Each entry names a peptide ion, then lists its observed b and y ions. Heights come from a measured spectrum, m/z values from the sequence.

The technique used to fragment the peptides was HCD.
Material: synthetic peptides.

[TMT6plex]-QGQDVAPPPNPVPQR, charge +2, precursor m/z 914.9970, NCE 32
175.119, 10 "y1+";
358.229, 25 "b1+";
400.230, 21 "y3+";
415.250, 7 "b2+";
501.280, 2 "y9++";
543.309, 11 "b3+";
596.352, 13 "y5+";
658.336, 65 "b4+";
710.394, 2 "y6+";
757.404, 37 "b5+";
807.447, 6 "y7+";
828.441, 100 "b6+";
904.500, 14 "y8+";
925.494, 11 "b7+";
1001.553, 81 "y9+";
1022.547, 1 "b8+";
1072.590, 25 "y10+";
1171.658, 33 "y11+";
1233.642, 9 "b10+";
1286.685, 7 "y12+";
1414.744, 2 "y13+";
1429.764, 8 "b12+";
1471.765, 15 "y14+";
1654.875, 3 "b14+"

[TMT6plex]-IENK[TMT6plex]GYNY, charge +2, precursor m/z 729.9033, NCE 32
182.081, 1 "y1+";
296.124, 4 "y2+";
343.254, 46 "b1+";
472.297, 76 "b2+";
500.813, 31 "b5++";
582.345, 58 "b6++";
586.340, 15 "b3+";
639.366, 100 "b7++";
873.467, 8 "y5+";
943.598, 1 "b4+";
987.510, 18 "y6+";
1116.552, 31 "y7+";
1163.682, 2 "b6+"

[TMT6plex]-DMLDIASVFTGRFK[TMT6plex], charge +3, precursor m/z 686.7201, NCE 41
345.197, 42 "b1+";
368.737, 4 "y4++";
376.276, 33 "y1+";
419.261, 4 "y5++";
476.238, 22 "b2+";
492.795, 4 "y6++";
523.344, 19 "y2+";
542.329, 3 "y7++";
585.845, 6 "y8++";
589.322, 14 "b3+";
621.364, 6 "y9++";
677.906, 36 "y10++";
704.349, 100 "b4+";
735.419, 8 "y11++";
736.467, 5 "y4+";
768.408, 5 "b12++";
791.961, 6 "y12++";
817.433, 22 "b5+";
837.514, 6 "y5+";
857.482, 11 "y13++";
888.470, 15 "b6+";
975.502, 17 "b7+";
984.583, 11 "y6+";
1083.651, 4 "y7+";
1170.683, 5 "y8+";
1241.720, 11 "y9+";
1354.804, 4 "y10+"

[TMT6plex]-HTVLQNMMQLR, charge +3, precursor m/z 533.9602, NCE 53
175.119, 39 "y1+";
184.118, 29 "b1++";
234.642, 14 "b2++";
284.176, 1 "b3++";
288.203, 10 "y2+";
367.229, 100 "b1+";
416.262, 9 "y3+";
468.277, 64 "b2+";
547.302, 12 "y4+";
567.345, 19 "b3+";
678.343, 4 "y5+";
680.429, 4 "b4+";
792.385, 4 "y6+"

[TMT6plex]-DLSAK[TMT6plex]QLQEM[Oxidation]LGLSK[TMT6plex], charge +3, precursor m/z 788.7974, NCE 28
345.197, 32 "b1+";
376.276, 82 "y1+";
458.281, 14 "b2+";
463.308, 63 "y2+";
487.308, 23 "b5++";
551.337, 46 "b6++";
576.392, 24 "y3+";
607.879, 60 "b7++";
633.413, 91 "y4+";
671.908, 82 "b8++";
696.392, 16 "y10++";
736.430, 100 "b9++";
746.497, 35 "y5+";
809.947, 68 "b10++";
866.489, 69 "b11++";
895.000, 19 "b12++";
951.542, 25 "b13++";
1010.597, 18 "y14++"

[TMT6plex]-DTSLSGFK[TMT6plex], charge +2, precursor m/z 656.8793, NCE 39
345.197, 100 "b1+";
376.276, 65 "y1+";
446.245, 34 "b2+";
523.344, 19 "y2+";
533.277, 58 "b3+";
580.366, 40 "y3+";
646.361, 34 "b4+";
667.398, 51 "y4+";
733.393, 22 "b5+";
780.482, 12 "y5+";
790.414, 17 "b6+";
867.514, 12 "y6+";
937.483, 10 "b7+";
968.561, 16 "y7+"

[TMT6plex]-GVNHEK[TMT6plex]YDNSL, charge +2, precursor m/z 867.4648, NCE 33
287.192, 6 "b1+";
386.260, 10 "b2+";
500.303, 9 "b3+";
562.335, 20 "b6++";
637.362, 11 "b4+";
643.867, 13 "b7++";
701.380, 100 "b8++";
758.401, 21 "b9++";
766.405, 15 "b5+";
801.917, 15 "b10++";
968.525, 12 "y6+";
1097.568, 7 "y7+";
1234.627, 7 "y8+";
1348.669, 5 "y9+"